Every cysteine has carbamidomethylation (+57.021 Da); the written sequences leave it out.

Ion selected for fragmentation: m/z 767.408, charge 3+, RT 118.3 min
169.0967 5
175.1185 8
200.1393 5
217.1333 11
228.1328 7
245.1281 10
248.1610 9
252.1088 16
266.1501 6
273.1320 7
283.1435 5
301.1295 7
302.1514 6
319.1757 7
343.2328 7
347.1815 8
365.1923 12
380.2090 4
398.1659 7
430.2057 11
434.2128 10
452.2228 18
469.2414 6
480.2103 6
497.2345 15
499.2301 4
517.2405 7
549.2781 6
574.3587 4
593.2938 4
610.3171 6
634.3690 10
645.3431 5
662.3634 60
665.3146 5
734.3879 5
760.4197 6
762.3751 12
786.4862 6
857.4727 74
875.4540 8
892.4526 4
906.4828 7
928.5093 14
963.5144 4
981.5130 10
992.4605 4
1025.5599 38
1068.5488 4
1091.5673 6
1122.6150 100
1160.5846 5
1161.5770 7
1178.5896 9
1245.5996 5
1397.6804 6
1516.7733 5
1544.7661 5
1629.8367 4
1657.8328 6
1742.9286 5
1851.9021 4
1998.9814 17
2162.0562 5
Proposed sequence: HNISPLPFGQSPPAPGENVLTK
Confidence: almost certain
Mods: none; Formula: C104H162N28O31; Bonds covered: 16 of 21; Order taken from the database: H1-N2, G16-E17, N18-L20, T21-K22
What each peak is: 1122.6150 (y11+) | 857.4727 (y8+) | 662.3634 (b6+) | 1025.5599 (y10+) | 452.2228 (b4+) | 252.1088 (b2+) | 497.2345 (PGENV internal) | 928.5093 (y9+) | 762.3751 (b15-NH3++) | 365.1923 (b3+) | 430.2057 (PFGQ internal) | 217.1333 (PF-CO internal) | 634.3690 (a6+) | 434.2128 (b4-H2O+) | 245.1281 (PF internal) | 1178.5896 (b11+) | 248.1610 (y2+) | 347.1815 (b3-H2O+) | 1161.5770 (b11-NH3+) | 517.2405 (PFGQS internal) | 906.4828 (b8+) | 398.1659 (PGEN internal) | 343.2328 (y3-H2O+) | 228.1328 (NI internal) | 266.1501 (PPA internal) | 549.2781 (b5+) | 760.4197 (y7+) | 1091.5673 (b10+) | 610.3171 (PGENVL internal) | 302.1514 (PFG internal) | 200.1393 (NI-CO internal) | 645.3431 (b6-NH3+) | 1160.5846 (b11-H2O+) | 169.0967 (PA internal) | 380.2090 (b7++) | 574.3587 (y5+) | 1068.5488 (b21-H2O++) | 963.5144 (b9+)

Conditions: The analysed material came from Schistosoma mansoni. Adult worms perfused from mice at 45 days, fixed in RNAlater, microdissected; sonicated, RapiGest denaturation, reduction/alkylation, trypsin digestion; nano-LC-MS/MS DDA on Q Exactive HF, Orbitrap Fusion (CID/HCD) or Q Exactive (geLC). The sample: material: male head; time: adult, 45 days after mouse infection; sex: male. The sample was digested using trypsin.